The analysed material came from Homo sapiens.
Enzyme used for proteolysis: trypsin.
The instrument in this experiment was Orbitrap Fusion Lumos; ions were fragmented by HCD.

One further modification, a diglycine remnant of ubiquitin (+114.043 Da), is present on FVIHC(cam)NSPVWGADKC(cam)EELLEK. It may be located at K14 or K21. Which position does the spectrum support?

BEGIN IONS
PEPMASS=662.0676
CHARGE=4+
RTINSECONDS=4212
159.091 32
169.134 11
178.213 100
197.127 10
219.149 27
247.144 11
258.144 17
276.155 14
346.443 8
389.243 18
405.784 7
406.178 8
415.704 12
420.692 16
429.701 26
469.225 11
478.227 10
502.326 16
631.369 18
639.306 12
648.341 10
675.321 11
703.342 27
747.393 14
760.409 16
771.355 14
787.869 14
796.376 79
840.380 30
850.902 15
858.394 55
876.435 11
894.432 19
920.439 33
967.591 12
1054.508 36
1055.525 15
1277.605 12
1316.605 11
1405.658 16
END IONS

The peptide is FVIHC(cam)NSPVWGADK(gg)C(cam)EELLEK, with the modification on K14. Agreement with y_3 at 389.243, y_5 at 631.369 and y_7 at 920.439 is found for K14 but not for K21.

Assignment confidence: 0.99
Peaks accounted for: 796.38 (y_12^2); 858.39 (b_7); 1054.51 (b_9); 920.44 (y_7); 159.09 (imm(W)); 840.38 (b_7-H2O); 703.34 (y_11^2); 219.15 (a_2); 429.70 (b_7^2); 894.43 (y_14^2); 631.37 (y_5); 389.24 (y_3); 258.14 (y_2-H2O); 1405.66 (y_11); 760.41 (y_6); 502.33 (y_4); 420.69 (b_7-H2O^2); 771.36 (b_6); 276.16 (y_2); 787.87 (y_12-NH3^2); 639.31 (y_9^2); 1277.61 (y_9); 469.23 (y_11^3); 169.13 (internal PV-CO); 247.14 (b_2); 478.23 (b_8^2); 197.13 (internal PV)